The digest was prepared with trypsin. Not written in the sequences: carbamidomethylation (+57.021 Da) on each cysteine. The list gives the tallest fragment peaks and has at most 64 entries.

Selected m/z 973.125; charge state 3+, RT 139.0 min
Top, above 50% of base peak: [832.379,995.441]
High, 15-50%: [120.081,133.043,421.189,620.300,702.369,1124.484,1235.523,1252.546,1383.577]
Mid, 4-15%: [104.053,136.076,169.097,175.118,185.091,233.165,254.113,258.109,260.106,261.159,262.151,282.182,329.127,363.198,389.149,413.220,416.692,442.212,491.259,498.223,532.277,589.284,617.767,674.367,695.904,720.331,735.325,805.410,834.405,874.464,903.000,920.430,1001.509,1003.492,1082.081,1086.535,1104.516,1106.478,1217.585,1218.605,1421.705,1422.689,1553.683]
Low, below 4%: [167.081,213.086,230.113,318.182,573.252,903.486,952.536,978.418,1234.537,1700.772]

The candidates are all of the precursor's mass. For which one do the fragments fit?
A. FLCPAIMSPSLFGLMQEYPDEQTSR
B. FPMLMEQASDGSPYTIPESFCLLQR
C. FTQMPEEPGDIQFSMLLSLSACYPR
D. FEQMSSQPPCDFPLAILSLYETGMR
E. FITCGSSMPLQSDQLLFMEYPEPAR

Candidate A: FLCPAIMSPSLFGLMQEYPDEQTSR. b and y ions matched in the spectrum: 23 for A, 2 for B, 1 for C, 1 for D and 2 for E.

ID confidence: 0.99
Fragment assignments:
imm(M): 104.053
imm(F): 120.081
imm(C(cam)): 133.043
imm(Y): 136.076
int(SP-H2O): 167.081
int(PA): 169.097
y1: 175.118
int(SP): 185.091
int(PD): 213.086
int(QT): 230.113
a2: 233.165
int(QE): 258.109
int(MQ): 260.106
b2: 261.159
y2: 262.151
int(PAI): 282.182
int(LFG): 318.182
int(CPA): 329.127
y3: 363.198
int(MQE): 389.149
int(PAIM): 413.220
y7^2: 416.692
b3: 421.189
int(LCPA): 442.212
y4: 491.259
y8^2: 498.223
b5: 589.284
y10-H2O^2: 617.767
y5: 620.300
a6: 674.367
b6: 702.369
y6: 735.325
y7: 832.379
b8: 920.430
y8-NH3: 978.418
y8: 995.441
b10: 1104.516
y9-H2O: 1106.478
y9: 1124.484
b11: 1217.585
y10-H2O: 1234.537
y10-NH3: 1235.523
y10: 1252.546
y11: 1383.577
b13: 1421.705
y13: 1553.683
y14: 1700.772